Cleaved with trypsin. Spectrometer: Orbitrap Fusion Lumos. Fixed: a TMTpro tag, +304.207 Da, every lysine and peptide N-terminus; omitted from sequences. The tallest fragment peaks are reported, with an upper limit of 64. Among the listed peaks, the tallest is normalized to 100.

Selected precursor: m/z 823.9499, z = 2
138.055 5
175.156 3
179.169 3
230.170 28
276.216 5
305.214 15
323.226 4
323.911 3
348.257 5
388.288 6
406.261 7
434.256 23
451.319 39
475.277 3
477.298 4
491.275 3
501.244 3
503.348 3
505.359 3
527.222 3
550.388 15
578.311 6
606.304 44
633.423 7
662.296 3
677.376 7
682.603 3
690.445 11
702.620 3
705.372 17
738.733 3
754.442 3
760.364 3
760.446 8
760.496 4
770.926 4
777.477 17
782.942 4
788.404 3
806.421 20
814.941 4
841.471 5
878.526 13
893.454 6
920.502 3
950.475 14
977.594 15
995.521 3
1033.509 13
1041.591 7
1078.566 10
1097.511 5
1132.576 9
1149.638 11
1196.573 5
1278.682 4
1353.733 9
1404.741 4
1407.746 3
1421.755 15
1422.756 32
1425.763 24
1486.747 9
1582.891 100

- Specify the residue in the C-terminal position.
  K, that is, lysine.

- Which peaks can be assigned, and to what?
  451.32 [y1], 550.39 [y2], 754.44 [y4], 841.47 [y5], 1041.59 [y7], 434.26 [b1], 491.28 [b2], 606.30 [b3], 705.37 [b4], 806.42 [b5], 893.45 [b6], 950.48 [b7], 1097.51 [b8], 1196.57 [b9], 633.42 [y3-CH4SO], 690.45 [y4-CH4SO], 777.48 [y5-CH4SO], 878.53 [y6-CH4SO], 977.59 [y7-CH4SO], 1149.64 [y9-CH4SO], 788.40 [b5-H2O], 1033.51 [b8-CH4SO], 1132.58 [b9-CH4SO], 406.26 [a1], 578.31 [a3], 677.38 [a4], 814.94 [p-H2O 2+], 305.21 [tag ion]

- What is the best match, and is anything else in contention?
  EGDVTSGM[Oxidation]VK
Assignment confidence: confident
Competing matches: nothing close

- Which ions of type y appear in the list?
  y1, y2, y4, y5 and y7.